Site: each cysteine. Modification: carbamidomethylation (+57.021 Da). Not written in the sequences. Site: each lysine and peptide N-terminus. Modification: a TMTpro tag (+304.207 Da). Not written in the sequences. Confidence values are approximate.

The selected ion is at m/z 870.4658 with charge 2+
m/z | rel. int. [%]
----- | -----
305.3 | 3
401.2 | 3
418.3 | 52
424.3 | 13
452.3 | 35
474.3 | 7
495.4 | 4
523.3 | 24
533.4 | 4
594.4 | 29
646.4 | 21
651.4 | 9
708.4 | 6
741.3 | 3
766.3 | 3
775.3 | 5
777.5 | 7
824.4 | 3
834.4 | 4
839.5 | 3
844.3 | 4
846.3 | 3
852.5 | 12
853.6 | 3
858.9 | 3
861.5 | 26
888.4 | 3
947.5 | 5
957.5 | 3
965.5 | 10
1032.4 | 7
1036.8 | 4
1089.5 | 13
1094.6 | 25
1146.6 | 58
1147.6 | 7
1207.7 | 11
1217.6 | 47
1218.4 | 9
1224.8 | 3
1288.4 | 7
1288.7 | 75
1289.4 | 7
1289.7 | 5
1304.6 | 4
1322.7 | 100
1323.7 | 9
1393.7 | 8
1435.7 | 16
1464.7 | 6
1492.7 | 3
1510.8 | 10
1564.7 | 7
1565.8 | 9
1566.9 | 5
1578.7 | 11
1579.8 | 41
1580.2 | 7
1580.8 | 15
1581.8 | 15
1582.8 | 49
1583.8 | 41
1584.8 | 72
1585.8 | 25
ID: FAAGGGSIELDAATR (prob. 99%)
Modifications: only the fixed ones; Elemental formula: C69[13C]7H123N19[15N]2O25; Calculated monoisotopic mass: 1738.9175 Da; Precursor error: -0.2 ppm; Intensity explained: 63%; Cleavages seen: 13 of 14; Protein match: DUF2252 domain-containing protein (KY5_2043, A0A291Q5P5); Location: 206-220; Measured neutral mass: 1738.917 Da
Ion assignments:
418.3,y4
533.4,y5
646.4,y6
775.3,y7
888.4,y8
1032.4,y10
1089.5,y11
1146.6,y12
1217.6,y13
1288.7,y14
452.3,b1
523.3,b2
594.4,b3
651.4,b4
708.4,b5
852.5,b7
965.5,b8
1094.6,b9
1207.7,b10
1322.7,b11
1393.7,b12
1464.7,b13
1565.8,b14
401.2,y4-NH3
957.5,y9-H2O
834.4,b7-H2O
947.5,b8-H2O
1304.6,b11-H2O
424.3,a1
495.4,a2
824.4,a7
861.5,precursor-H2O 2+
853.6,b7 iso1
1147.6,y12 iso1
1323.7,b11 iso1
1566.9,b14 iso1

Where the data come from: In terms of species, the sample is from Streptomyces formicae. Conditions of this sample: material: whole-cell biomass; medium: SFM agar; time: 5 days growth. Proteins were subjected to digestion with trypsin. Spectra were acquired by CID fragmentation; the instrument was Orbitrap Eclipse. Fragment masses are of low resolution, good to about 0.5 m/z.